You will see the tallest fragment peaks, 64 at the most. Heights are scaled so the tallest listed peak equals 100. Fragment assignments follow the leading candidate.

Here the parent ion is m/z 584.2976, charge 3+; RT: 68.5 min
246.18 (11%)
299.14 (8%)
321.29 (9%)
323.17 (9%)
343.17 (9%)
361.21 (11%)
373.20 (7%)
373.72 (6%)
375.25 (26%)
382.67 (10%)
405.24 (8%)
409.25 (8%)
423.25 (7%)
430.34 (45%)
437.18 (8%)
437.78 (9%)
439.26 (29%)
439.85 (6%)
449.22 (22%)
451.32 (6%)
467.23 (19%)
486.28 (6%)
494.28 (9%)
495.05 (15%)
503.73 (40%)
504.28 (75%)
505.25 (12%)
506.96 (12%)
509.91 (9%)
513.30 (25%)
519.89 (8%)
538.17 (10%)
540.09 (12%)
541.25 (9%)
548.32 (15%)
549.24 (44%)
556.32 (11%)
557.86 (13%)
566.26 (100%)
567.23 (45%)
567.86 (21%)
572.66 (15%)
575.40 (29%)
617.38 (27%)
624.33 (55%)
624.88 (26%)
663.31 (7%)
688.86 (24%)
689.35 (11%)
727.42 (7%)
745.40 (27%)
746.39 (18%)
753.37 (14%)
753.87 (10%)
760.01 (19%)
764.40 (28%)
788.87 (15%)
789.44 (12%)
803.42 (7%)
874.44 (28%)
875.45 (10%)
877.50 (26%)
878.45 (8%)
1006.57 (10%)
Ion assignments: 246.18 y2 | 375.25 y3 | 504.28 y4 | 617.38 y5 | 745.40 y6 | 373.20 y6^2 | 874.44 y7 | 437.78 y7^2 | 494.28 y8^2 | 548.32 b3 | 663.31 b4 | 764.40 b5 | 877.50 b6 | 439.26 b6^2 | 1006.57 b7 | 503.73 b7^2 | 567.86 b8^2 | 624.33 b9^2 | 688.86 b10^2 | 753.37 b11^2 | 788.87 b12^2 | 486.28 y4-H2O | 727.42 y6-H2O | 430.34 b6-H2O^2 | 405.24 a2 | 505.25 y4 M+1 | 875.45 y7 M+1 | 878.45 b6 M+1
Possible peptides:
- [TMTpro]-GAN[Deamidated]DTLEQLEEAR [0.95]
Precursor mass error: +0.2 ppm
Matched intensity: 50%
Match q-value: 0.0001
Protein's organism: Streptomyces formicae
Measured neutral mass: 1749.871 Da
Stretches of unproven order: G1-N3

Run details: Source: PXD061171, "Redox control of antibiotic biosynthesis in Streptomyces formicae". Sample organism: Streptomyces formicae. Sample details: material: whole-cell biomass; medium: SFM agar; time: 5 days growth. Enzyme: trypsin. Fragment spectra were generated by CID and measured on Orbitrap Eclipse. Fragment masses are of low resolution, good to about 0.5 m/z.